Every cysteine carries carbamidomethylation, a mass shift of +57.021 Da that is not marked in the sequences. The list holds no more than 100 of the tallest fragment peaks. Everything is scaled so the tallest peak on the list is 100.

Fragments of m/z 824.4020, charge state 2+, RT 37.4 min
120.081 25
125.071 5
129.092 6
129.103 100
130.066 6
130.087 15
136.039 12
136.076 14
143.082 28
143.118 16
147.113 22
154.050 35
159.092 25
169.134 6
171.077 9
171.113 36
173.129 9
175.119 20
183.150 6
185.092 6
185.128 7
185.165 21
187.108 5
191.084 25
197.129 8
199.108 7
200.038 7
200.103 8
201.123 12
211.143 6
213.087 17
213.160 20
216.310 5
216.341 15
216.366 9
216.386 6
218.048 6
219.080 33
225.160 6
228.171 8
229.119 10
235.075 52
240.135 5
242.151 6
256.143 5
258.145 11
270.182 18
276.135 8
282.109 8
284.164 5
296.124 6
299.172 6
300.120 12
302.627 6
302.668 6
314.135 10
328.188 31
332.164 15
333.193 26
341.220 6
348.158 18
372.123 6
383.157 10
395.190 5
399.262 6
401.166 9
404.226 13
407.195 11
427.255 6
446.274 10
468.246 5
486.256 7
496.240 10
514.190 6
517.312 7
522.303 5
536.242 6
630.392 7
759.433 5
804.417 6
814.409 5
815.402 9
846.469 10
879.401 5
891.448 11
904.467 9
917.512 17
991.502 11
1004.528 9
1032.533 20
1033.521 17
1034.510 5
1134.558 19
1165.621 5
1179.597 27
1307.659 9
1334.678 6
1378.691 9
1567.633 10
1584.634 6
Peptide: TPDSLTETNGWIWK [firm, 99%]
PTMs: none; Theoretical neutral mass: 1646.7940 Da; Backbone bonds with an ion: 9 of 13; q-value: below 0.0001; Residues whose order the peaks leave open: T1-P2, T8-W11
Labelled peaks:
y1-H2O	129.103
y1-NH3	130.087
y1	147.113
imm W	159.092
a2	171.113
b2	199.108
b3-H2O	296.124
b3	314.135
y2	333.193
b4-H2O	383.157
b4	401.166
y3	446.274
b5-H2O	496.240
precursor-H2O^2+	815.402
y7	904.467
y8	1033.521
y9	1134.558
y11	1334.678
Likely also present: SM[Oxidation]IVLDVKPWDDTTNMAEMEK (3+), giving b2 235.075, b3 348.158, y3 407.195, y4 536.242, y13 1567.633

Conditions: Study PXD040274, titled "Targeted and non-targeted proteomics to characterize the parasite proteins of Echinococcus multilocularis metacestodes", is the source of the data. Species sampled: Echinococcus multilocularis. Sample details: material: metacestode vesicle tissue; method: nanoLC C18, Q Exactive, data-dependent label-free. The proteins had been digested by trypsin. Note that fragmentation was by HCD.